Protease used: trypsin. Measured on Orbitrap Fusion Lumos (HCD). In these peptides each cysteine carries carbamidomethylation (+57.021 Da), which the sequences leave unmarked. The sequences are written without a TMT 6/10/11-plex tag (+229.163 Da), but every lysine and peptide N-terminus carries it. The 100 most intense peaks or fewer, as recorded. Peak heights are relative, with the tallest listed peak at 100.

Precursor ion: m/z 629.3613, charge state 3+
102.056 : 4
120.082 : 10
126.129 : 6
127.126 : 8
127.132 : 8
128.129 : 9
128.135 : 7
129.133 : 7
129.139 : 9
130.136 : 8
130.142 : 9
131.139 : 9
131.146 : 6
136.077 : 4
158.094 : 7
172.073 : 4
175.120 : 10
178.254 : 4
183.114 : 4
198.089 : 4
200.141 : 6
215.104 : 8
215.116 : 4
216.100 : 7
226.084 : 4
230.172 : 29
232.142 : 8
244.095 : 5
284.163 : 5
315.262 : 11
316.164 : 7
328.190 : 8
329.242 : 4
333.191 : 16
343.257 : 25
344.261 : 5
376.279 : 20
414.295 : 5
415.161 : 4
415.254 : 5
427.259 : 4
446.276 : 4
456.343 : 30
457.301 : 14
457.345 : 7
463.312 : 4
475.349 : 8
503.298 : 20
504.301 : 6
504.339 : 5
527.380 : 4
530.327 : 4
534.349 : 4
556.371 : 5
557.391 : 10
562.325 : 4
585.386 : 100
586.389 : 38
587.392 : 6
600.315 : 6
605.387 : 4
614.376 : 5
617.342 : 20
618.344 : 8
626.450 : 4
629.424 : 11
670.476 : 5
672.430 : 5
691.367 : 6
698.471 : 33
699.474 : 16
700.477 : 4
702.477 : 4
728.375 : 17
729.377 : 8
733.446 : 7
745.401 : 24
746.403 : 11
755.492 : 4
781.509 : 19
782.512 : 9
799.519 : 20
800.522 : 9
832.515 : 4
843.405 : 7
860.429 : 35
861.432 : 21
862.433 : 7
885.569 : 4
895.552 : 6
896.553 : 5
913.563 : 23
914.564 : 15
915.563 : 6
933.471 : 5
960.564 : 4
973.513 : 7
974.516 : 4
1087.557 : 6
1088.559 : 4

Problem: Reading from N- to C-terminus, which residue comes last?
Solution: Arginine, i.e. R.

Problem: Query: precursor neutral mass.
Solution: 1885.062 Da = 3 × (m/z − 1.00728).

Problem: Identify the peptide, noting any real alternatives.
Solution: ILEITNIDQNGITGR [99%]

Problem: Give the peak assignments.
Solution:
175.120	y1
232.142	y2
333.191	y3
446.276	y4
503.298	y5
617.342	y6
745.401	y7
860.429	y8
973.513	y9
1087.557	y10
343.257	b1
456.343	b2
585.386	b3
698.471	b4
799.519	b5
913.563	b6
158.094	y1-NH3
215.116	y2-NH3
316.164	y3-NH3
600.315	y6-NH3
728.375	y7-NH3
843.405	y8-NH3
781.509	b5-H2O
895.552	b6-H2O
315.262	a1
557.391	a3
670.476	a4
885.569	a6
172.073	internal NG
198.089	internal TN-H2O
216.100	internal TN
244.095	internal DQ
415.161	internal DQNG
102.056	imm(E)
230.172	tag ion
126.129	reporter ion
127.126	reporter ion
127.132	reporter ion
128.129	reporter ion
128.135	reporter ion
129.133	reporter ion
129.139	reporter ion
130.136	reporter ion
130.142	reporter ion
131.139	reporter ion
131.146	reporter ion
344.261	b1 isotope
457.345	b2 isotope
504.301	y5 isotope
586.389	b3 isotope
587.392	b3 2nd isotope
618.344	y6 isotope
699.474	b4 isotope
700.477	b4 2nd isotope
729.377	y7-NH3 isotope
746.403	y7 isotope
782.512	b5-H2O isotope
800.522	b5 isotope
861.432	y8 isotope
862.433	y8 2nd isotope
896.553	b6-H2O isotope
914.564	b6 isotope
915.563	b6 2nd isotope
974.516	y9 isotope
1088.559	y10 isotope

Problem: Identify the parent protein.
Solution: Uncharacterized protein (Dhaf_2923, B8FYM3), residues 319 to 333.

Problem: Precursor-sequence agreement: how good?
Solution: Theoretical m/z 629.3563; mass error +7.9 ppm.